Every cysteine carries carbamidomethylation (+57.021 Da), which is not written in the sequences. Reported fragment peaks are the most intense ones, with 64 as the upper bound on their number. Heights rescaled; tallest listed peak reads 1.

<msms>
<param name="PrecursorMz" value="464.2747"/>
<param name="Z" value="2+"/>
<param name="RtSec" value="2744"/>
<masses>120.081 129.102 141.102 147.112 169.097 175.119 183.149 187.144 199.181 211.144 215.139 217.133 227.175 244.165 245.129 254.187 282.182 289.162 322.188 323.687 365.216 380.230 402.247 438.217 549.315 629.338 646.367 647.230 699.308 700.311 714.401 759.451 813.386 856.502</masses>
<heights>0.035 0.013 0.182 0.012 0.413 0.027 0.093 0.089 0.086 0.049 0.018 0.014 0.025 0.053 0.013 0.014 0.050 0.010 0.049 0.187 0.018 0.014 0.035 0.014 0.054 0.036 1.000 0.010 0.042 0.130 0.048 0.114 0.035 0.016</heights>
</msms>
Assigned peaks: 175.119 y1 +R | 289.162 y2 +N | 402.247 y3 +L | 549.315 y4 +F | 646.367 y5 +P | 323.687 y5++ | 759.451 y6 +I | 380.230 y6++ | 856.502 y7 +P | 169.097 b2 +AP | 282.182 b3 +I | 629.338 y5-NH3 | 141.102 a2 | 254.187 a3 | 183.149 int(PI-CO) | 211.144 int(PI) | 217.133 int(PF-CO) | 245.129 int(PF) | 120.081 imm. F
Possible identities:
  APIPFLNR | very high
Molecular formula: C44H70N12O10 | Error: +1.1 ppm | Intensity explained: 79% | Observed mass: 926.535 Da | Order not shown by the fragments: none

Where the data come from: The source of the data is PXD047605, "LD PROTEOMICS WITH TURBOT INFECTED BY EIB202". The material is from Scophthalmus maximus. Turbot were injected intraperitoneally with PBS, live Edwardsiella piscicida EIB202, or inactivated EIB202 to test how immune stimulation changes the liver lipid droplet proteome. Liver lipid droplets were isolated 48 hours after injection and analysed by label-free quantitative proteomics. Conditions of this sample: material: liver lipid droplets; time: 48 hours post-injection; treatment: PBS injection (control). The enzyme used for digestion was trypsin. Instrument and fragmentation method: Q Exactive HF, HCD.